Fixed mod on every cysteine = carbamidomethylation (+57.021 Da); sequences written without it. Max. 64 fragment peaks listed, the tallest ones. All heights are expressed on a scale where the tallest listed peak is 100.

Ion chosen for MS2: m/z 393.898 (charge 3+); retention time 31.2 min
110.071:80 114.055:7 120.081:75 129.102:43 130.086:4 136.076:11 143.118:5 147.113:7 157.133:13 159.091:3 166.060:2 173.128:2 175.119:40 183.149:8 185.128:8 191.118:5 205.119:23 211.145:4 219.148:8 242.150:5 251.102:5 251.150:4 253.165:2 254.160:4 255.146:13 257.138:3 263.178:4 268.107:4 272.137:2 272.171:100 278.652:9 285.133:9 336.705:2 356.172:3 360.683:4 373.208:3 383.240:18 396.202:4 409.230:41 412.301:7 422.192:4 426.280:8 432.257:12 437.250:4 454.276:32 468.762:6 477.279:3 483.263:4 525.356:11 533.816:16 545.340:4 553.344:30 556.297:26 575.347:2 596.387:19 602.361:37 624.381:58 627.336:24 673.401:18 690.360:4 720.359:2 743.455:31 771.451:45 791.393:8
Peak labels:
175.119,y1
272.171,y2
409.230,y3
205.119,y3²⁺
556.297,y4
278.652,y4²⁺
627.336,y5
477.279,y8²⁺
533.816,y9²⁺
114.055,b1
383.240,b3
454.276,b4
553.344,b5
624.381,b6
771.451,b7
254.160,y2-H2O
255.146,y2-NH3
468.762,y8-NH3²⁺
437.250,b4-NH3
426.280,a4
525.356,a5
596.387,a6
743.455,a7
242.150,int. AVA
257.138,int. FH-CO
285.133,int. FH
356.172,int. AFH
110.071,Imm-H
120.081,Imm-F
Candidates, best first:
1. [+42.0106]-ALRAVAFHPR (prob. 85%)
2. something else (prob. 15%)
PTMs: acetylation on the N-terminus | Chemical formula: C54H86N18O12 | Calculated mass: 1178.6673 Da | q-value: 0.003 | Measured neutral mass: 1178.672 Da

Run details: Precursors were fragmented using HCD; instrument: Orbitrap Fusion ETD. Origin: chemical peptide synthesis.